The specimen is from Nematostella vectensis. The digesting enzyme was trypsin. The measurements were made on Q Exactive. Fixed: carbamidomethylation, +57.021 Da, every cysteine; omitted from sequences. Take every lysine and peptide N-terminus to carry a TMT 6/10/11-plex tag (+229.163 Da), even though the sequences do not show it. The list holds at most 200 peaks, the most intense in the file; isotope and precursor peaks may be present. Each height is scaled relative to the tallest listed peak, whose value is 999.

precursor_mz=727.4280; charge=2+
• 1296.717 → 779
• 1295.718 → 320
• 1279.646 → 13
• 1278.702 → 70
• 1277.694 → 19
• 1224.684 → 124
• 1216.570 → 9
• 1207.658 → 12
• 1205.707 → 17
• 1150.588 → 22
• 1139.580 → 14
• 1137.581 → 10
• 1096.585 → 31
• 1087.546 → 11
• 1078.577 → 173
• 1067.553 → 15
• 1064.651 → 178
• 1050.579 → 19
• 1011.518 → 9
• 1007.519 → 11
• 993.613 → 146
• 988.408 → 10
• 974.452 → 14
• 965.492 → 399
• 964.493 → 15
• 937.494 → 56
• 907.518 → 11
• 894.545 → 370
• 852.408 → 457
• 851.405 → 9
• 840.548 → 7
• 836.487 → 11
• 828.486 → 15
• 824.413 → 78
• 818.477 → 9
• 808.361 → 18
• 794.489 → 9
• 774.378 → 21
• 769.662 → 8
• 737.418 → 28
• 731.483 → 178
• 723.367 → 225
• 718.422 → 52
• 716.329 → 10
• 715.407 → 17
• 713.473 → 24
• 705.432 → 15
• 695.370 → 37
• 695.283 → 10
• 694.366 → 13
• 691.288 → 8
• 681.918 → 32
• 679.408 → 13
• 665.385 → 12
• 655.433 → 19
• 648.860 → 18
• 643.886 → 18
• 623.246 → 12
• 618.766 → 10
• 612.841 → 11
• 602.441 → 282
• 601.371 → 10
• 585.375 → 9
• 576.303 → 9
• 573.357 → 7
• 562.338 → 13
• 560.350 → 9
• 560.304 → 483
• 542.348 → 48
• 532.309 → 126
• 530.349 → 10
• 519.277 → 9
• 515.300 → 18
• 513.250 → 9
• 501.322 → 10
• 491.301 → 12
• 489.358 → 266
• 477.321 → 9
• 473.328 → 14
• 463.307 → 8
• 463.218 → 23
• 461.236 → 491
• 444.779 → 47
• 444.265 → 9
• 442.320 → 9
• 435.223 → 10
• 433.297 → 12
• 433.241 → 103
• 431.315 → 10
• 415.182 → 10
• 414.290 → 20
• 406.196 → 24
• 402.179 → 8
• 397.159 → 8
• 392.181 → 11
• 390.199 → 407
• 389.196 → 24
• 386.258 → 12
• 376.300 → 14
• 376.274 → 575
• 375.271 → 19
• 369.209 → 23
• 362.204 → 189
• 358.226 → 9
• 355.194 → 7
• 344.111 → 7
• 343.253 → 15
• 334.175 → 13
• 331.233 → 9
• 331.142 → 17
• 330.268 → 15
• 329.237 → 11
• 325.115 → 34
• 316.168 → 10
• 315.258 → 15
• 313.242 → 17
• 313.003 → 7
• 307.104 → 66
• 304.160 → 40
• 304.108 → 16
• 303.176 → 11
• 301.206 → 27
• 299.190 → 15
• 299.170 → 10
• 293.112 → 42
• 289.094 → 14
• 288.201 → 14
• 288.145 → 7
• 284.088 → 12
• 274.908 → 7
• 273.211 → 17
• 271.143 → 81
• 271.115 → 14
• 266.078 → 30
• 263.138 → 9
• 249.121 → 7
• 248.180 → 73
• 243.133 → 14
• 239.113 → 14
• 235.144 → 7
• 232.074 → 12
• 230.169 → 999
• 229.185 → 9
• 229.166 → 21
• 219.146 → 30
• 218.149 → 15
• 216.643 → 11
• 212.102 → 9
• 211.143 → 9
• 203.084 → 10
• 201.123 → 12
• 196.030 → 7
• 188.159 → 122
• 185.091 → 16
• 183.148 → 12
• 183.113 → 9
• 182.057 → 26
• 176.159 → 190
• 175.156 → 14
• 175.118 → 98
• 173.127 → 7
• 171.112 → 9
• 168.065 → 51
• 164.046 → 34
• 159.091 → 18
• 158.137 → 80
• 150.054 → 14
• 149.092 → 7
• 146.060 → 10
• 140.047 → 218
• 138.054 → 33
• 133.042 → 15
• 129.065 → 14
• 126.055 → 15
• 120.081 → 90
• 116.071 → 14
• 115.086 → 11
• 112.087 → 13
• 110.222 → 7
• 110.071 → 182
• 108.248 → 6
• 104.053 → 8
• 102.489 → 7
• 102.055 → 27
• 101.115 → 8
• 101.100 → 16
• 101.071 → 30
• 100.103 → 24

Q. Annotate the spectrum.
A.
* 376.27 = y1 +K
* 489.36 = y2 +L
* 602.44 = y3 +L
* 731.48 = y4 +E
* 894.55 = y5 +Y
* 993.61 = y6 +V
* 1064.65 = y7 +A
* 390.20 = b1 +C
* 461.24 = b2 +A
* 560.30 = b3 +V
* 723.37 = b4 +Y
* 852.41 = b5 +E
* 965.49 = b6 +L
* 1078.58 = b7 +L
* 713.47 = y4-18
* 362.20 = a1
* 433.24 = a2
* 532.31 = a3
* 695.37 = a4
* 824.41 = a5
* 937.49 = a6
* 1050.58 = a7
* 718.42 = precursor-18^2+
* 171.11 = AV internal
* 235.14 = VY-28 internal
* 243.13 = EL internal
* 263.14 = VY internal
* 293.11 = YE internal
* 334.18 = AVY internal
* 392.18 = VYE internal
* 406.20 = YEL internal
* 463.22 = AVYE internal
* 519.28 = YELL internal
* 102.06 = imm(E)
* 133.04 = imm(C(cam))
* 230.17 = whole tag

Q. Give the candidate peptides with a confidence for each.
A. CAVYELLK - very high

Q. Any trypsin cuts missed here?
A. The peptide contains none.

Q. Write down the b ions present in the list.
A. b1, b2, b3, b4, b5, b6 and b7.

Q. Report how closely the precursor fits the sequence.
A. Taking 727.4281 as the calculated m/z, the error equals -0.1 ppm.

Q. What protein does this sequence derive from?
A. Inositol hexakisphosphate and diphosphoinositol-pentakisphosphate kinase (NEMVEDRAFT_v1g20017, A7SIX9), residues 92 to 99; it is shared, with other genes numbering 1.